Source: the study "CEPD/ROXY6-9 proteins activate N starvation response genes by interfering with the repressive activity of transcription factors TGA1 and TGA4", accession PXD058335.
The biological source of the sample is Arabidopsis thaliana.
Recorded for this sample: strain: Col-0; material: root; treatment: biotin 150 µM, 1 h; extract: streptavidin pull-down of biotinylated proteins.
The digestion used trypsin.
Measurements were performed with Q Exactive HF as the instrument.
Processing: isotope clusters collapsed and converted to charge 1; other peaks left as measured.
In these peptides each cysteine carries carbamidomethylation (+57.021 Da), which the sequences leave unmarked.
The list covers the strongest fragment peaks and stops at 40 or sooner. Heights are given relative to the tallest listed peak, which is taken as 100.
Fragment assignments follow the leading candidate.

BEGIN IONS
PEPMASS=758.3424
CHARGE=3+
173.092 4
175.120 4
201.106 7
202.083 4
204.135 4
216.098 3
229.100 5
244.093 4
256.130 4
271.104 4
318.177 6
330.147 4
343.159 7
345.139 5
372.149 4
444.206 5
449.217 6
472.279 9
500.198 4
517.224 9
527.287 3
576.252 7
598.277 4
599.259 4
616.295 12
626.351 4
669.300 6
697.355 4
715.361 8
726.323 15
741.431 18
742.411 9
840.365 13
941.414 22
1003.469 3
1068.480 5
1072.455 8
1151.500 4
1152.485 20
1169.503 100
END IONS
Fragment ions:
- 204.135: y2 +GK
- 318.177: y3 +N
- 449.217: y4 +M
- 669.300: y6 +GY
- 726.323: y7 +G
- 840.365: y8 +N
- 941.414: y9 +T
- 1072.455: y10 +M
- 1169.503: y11 +P
- 173.092: b2 +AT
- 517.224: b5 +TNE
- 616.295: b6 +V
- 715.361: b7 +V
- 1003.469: b10 +SNS
- 1151.500: y11-18
- 1152.485: y11-17
- 576.252: y11-18^2+
- 256.130: b3-18
- 500.198: b5-17
- 598.277: b6-18
- 697.355: b7-18
- 201.106: internal PM-28
- 202.083: internal SN
- 216.098: internal TN
- 229.100: internal PM
- 244.093: internal NE
- 330.147: internal TPM
- 343.159: internal NEV
- 345.139: internal TNE
- 444.206: internal TNEV
Candidate peptides:
1. ATTNEVVSNSTPMTNGGYMNGK (0.99)
Theoretical neutral mass: 2272.0100 Da; Order not fixed by the main ion series: A1-T2, T3-E5, S8-S10, G17-Y18, G21-K22